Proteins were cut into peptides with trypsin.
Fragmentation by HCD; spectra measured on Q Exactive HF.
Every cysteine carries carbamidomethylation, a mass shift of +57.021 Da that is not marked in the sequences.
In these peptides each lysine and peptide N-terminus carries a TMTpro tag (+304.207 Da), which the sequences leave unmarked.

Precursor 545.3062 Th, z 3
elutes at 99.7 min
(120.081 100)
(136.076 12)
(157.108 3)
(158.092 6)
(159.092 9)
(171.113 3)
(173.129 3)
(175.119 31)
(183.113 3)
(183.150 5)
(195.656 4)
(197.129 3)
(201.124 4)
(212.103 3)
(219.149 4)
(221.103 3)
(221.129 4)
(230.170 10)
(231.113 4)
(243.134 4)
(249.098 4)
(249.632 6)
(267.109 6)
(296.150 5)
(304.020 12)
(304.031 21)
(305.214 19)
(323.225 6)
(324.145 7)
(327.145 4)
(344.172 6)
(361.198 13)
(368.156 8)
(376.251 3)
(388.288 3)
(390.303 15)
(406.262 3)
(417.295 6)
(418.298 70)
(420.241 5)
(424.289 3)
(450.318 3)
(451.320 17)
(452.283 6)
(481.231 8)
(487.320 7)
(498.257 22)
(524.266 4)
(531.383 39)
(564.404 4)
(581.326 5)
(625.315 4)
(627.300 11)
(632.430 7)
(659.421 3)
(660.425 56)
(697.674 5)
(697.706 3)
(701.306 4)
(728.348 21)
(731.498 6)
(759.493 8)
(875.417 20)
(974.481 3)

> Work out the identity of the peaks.
175.119: y1
361.198: y2
498.257: y3
249.632: y3++
627.300: y4
728.348: y5
875.417: y6
974.481: y7
418.298: b1
531.383: b2
660.425: b3
759.493: b4
157.108: y1-H2O
158.092: y1-NH3
344.172: y2-NH3
481.231: y3-NH3
390.303: a1
632.430: a3
731.498: a4
243.134: int LE
249.098: int EH-H2O
267.109: int EH
296.150: int HW-CO
324.145: int HW
368.156: int TEH
120.081: immonium F
159.092: immonium W
305.214: intact tag

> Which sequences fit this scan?
LLEVFTEHWR [high, 99%]